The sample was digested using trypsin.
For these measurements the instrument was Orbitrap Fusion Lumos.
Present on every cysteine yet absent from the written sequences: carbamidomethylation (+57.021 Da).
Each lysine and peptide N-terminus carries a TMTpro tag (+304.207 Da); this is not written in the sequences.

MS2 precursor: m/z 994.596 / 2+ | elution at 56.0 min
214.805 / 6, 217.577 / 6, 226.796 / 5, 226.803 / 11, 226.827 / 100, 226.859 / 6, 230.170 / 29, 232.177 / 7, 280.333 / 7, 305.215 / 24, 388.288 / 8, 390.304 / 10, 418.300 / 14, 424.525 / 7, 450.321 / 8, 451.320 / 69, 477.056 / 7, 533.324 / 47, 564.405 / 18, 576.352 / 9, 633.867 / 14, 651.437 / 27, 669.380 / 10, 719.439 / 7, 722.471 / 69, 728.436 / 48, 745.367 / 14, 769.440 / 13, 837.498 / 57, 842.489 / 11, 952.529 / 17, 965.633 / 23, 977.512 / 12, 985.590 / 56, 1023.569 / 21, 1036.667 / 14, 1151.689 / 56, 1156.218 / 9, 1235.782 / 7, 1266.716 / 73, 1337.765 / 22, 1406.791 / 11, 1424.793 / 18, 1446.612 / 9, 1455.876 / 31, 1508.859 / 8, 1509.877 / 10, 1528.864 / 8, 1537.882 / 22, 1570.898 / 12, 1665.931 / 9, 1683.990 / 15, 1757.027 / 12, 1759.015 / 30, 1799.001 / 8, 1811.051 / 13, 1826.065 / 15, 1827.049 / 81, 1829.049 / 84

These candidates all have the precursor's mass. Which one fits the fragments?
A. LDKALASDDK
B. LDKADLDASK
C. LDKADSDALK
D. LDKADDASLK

(D)
b and y ions that find a matching peak: 12 for A, 15 for B, 17 for C and 23 for D.

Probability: 0.99
What each peak is: 305.215 (tag ion); 390.304 (a1); 418.300 (b1); 451.320 (y1); 533.324 (b2); 564.405 (y2); 576.352 (b5++); 633.867 (b6++); 651.437 (y3); 669.380 (b7++); 719.439 (y8-H2O++); 722.471 (y4); 728.436 (y8++); 769.440 (b9++); 837.498 (y5); 952.529 (y6); 965.633 (b3); 985.590 (precursor-H2O++); 1023.569 (y7); 1036.667 (b4); 1151.689 (b5); 1266.716 (b6); 1337.765 (b7); 1406.791 (b8-H2O); 1424.793 (b8); 1455.876 (y8); 1509.877 (a9); 1537.882 (b9); 1570.898 (y9)